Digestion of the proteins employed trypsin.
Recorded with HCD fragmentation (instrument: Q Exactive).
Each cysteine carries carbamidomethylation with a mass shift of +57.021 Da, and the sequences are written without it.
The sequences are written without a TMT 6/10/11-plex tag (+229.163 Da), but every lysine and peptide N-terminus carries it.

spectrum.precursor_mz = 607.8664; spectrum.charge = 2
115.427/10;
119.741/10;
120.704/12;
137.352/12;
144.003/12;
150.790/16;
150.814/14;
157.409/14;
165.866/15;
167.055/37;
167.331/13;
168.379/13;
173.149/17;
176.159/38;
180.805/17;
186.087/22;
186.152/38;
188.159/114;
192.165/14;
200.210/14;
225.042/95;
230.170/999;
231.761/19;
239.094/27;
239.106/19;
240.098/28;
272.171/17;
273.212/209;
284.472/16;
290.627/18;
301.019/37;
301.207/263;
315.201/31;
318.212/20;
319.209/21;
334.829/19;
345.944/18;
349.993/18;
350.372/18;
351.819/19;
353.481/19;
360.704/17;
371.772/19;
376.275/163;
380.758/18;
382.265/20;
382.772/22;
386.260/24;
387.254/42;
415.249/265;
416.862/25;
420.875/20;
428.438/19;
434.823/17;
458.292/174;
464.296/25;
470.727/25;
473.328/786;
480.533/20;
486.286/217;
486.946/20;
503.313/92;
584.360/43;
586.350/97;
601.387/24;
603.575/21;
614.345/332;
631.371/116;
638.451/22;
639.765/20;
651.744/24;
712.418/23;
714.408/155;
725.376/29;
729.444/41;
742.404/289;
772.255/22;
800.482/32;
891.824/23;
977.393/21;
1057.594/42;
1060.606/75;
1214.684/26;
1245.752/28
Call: ANAQQPK
Estimated probability: 0.99
Alternatives: nothing close
PTMs: only the fixed ones
Chemical formula: C47[13C]8H93N13[15N]2O15
Theoretical neutral mass: 1213.7185 Da
Precursor mass error: -0.2 ppm
Intensity explained: 71%
Bonds covered: 6 of 6
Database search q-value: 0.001
Interpreted peaks:
| m/z | ion |
|---|---|
| 376.275 | y1+ |
| 473.328 | y2+ |
| 601.387 | y3+ |
| 729.444 | y4+ |
| 800.482 | y5+ |
| 301.207 | b1+ |
| 415.249 | b2+ |
| 486.286 | b3+ |
| 614.345 | b4+ |
| 742.404 | b5+ |
| 584.360 | y3-NH3+ |
| 712.418 | y4-NH3+ |
| 725.376 | b5-NH3+ |
| 273.212 | a1+ |
| 387.254 | a2+ |
| 458.292 | a3+ |
| 586.350 | a4+ |
| 714.408 | a5+ |
| 186.087 | int. NA |
| 230.170 | intact tag |